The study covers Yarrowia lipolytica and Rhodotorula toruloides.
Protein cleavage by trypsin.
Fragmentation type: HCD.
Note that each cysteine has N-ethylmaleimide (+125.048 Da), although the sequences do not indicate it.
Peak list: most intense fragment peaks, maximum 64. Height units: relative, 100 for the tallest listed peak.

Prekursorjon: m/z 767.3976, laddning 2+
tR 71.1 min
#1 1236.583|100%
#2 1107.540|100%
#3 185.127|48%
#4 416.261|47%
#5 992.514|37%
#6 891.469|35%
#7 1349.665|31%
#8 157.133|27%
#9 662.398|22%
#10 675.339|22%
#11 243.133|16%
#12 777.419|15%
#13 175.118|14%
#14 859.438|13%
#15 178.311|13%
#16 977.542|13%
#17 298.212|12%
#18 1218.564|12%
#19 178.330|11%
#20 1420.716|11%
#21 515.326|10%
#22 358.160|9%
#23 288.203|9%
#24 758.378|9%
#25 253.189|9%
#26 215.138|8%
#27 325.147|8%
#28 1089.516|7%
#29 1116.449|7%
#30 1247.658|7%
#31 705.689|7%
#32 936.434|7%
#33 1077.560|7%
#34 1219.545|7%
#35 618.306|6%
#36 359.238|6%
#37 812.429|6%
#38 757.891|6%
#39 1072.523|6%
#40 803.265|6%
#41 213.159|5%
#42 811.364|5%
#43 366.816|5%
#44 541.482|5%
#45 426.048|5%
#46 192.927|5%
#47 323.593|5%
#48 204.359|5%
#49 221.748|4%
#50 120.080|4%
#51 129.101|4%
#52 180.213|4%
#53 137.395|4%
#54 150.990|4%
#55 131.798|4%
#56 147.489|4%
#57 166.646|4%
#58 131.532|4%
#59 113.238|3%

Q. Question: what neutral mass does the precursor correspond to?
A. 1532.781 Da, where the mass equals 2 times (m/z − 1.00728).

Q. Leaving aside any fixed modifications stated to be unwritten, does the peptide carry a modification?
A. No, nothing to report.

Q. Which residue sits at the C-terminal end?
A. Arginine [R].

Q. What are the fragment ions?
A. 120.080 = immonium F, 157.133 = a2, 175.118 = y1, 185.127 = b2, 215.138 = IE-CO internal, 243.133 = IE internal, 288.203 = y2, 298.212 = b3, 358.160 = IED internal, 359.238 = y3, 416.261 = y4, 515.326 = y5, 662.398 = y6, 675.339 = y12²⁺, 777.419 = y7, 891.469 = y8, 992.514 = y9, 1089.516 = y10-H2O, 1107.540 = y10, 1218.564 = y11-H2O, 1219.545 = y11-NH3, 1236.583 = y11, 1349.665 = y12, 1420.716 = y13

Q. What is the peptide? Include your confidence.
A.
1. IAIEDTNDFVGALR (confident)